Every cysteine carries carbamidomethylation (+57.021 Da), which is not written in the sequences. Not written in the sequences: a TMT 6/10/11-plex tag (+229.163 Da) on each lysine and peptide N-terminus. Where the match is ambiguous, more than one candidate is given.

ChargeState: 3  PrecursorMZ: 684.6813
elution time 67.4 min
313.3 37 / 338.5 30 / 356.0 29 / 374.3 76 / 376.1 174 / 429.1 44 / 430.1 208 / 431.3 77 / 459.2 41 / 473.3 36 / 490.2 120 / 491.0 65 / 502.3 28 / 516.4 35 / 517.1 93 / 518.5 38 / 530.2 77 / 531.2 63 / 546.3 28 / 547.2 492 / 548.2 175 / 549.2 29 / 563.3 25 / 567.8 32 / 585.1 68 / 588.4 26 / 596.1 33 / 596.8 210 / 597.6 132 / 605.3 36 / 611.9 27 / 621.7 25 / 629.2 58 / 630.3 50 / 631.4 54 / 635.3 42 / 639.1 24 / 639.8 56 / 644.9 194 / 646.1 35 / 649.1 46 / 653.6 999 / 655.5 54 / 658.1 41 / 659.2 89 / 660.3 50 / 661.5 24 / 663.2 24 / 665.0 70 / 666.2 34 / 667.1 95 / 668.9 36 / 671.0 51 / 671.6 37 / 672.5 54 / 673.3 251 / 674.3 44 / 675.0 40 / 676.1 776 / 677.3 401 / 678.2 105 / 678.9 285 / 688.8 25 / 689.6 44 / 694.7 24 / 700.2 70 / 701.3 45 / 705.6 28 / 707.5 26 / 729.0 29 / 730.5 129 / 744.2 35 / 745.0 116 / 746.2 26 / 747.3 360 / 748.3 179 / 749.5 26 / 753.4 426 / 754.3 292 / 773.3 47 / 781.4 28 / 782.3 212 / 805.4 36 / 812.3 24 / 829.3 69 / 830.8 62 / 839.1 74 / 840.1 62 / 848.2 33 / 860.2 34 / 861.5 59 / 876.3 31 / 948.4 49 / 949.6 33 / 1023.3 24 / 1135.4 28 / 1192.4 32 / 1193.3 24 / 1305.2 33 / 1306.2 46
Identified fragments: 376.1 y1 | 490.2 y2 | 547.2 y3 | 676.1 y4 | 747.3 y5 | 596.1 y9 2+ | 430.1 b2 | 517.1 b3 | 677.3 b4 | 1135.4 b8 | 1192.4 b9 | 596.8 b9 2+ | 653.6 b10 2+ | 753.4 b12 2+ | 782.3 b13 2+ | 530.2 y3-NH3 | 659.2 b4-H2O or y4-NH3 | 678.9 prec-H2O 3+ | 548.2 y3 M+1 | 678.2 b4 M+1 | 748.3 y5 M+1 | 1193.3 b9 M+1
Interpretation: SISCPSCNGLAEGNK
Probability: 99%
Modified residues: only the fixed ones; Formula: C78[13C]8H144N22[15N]2O29S2; Theoretical neutral mass: 2051.0182 Da; Error: +1.9 ppm; Intensity explained: 57%; Bond coverage: 11 of 14; Measured neutral mass: 2051.022 Da; Residues the ladder does not order: S1-I2, P5-S6, C7-N8

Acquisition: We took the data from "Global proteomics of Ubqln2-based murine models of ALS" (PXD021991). Species in the dataset: Homo sapiens and Mus musculus. Proteolytic enzyme: trypsin. Fragmentation mode: CID. Fragment m/z values are accurate only to about 0.5.